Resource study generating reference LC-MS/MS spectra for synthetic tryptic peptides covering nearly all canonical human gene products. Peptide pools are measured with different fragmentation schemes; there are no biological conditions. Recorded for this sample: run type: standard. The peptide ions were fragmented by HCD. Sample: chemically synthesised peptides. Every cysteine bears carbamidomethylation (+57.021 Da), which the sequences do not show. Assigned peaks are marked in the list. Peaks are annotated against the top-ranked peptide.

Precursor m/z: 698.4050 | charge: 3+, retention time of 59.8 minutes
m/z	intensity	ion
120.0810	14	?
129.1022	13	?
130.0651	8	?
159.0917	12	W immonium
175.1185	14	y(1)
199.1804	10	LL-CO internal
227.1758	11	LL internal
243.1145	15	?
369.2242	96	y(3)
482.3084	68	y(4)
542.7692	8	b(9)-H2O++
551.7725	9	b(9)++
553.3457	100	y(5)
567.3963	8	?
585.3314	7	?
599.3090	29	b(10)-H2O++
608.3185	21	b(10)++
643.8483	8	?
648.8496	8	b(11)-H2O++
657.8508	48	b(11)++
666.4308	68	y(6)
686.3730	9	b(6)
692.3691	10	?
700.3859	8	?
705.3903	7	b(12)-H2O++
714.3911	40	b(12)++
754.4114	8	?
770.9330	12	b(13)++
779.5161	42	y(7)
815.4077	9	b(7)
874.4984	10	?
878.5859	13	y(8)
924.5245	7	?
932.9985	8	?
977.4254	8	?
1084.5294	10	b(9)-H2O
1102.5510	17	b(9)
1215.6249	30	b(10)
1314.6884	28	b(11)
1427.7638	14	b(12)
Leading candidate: KESLEVEWTLVLLAIPPR
Confidence: secure, 99%
PTMs: none | Molecular formula: C98H161N23O27 | Calculated mass: 2092.1932 Da | Precursor error: -0.0 ppm | Bond coverage: 10 of 17 | Measured neutral mass: 2092.193 Da